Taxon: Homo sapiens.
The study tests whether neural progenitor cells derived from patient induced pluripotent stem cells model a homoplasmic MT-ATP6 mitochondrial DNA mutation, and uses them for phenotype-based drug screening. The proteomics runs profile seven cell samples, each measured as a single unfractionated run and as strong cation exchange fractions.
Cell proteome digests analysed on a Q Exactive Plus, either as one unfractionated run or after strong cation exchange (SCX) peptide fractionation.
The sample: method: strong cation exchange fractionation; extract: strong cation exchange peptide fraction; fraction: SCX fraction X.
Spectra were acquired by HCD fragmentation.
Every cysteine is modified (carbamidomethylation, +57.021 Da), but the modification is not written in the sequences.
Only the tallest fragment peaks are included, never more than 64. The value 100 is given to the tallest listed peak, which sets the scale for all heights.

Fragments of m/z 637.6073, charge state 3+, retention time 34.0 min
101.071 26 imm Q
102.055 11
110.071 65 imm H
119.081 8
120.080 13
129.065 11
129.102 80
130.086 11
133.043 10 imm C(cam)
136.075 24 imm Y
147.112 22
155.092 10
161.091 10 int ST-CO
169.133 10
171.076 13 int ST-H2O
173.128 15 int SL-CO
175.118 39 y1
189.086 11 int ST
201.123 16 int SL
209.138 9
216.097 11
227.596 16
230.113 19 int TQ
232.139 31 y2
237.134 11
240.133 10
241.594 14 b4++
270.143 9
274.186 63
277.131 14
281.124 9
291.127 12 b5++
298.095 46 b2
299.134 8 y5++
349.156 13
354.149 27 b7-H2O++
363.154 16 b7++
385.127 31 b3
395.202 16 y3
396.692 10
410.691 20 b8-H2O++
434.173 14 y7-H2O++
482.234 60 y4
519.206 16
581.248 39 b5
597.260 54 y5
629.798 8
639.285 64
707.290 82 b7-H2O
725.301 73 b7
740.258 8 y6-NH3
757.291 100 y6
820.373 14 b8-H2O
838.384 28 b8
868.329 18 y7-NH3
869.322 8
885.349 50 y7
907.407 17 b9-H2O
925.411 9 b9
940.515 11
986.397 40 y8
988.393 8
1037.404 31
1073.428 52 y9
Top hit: HCSPVGSLSTQCDSYGR
Match confidence: 99%
Precursor error: -2.4 ppm | Matched intensity: 69% | Backbone bonds with an ion: 14 of 16 | Source protein: Laminin subunit gamma-1 (LAMC1, P11047) | Residues: 399-415 | Protein's organism: Homo sapiens | Measured neutral mass: 1909.800 Da | Order not shown by the fragments: H1-C2, G6-S7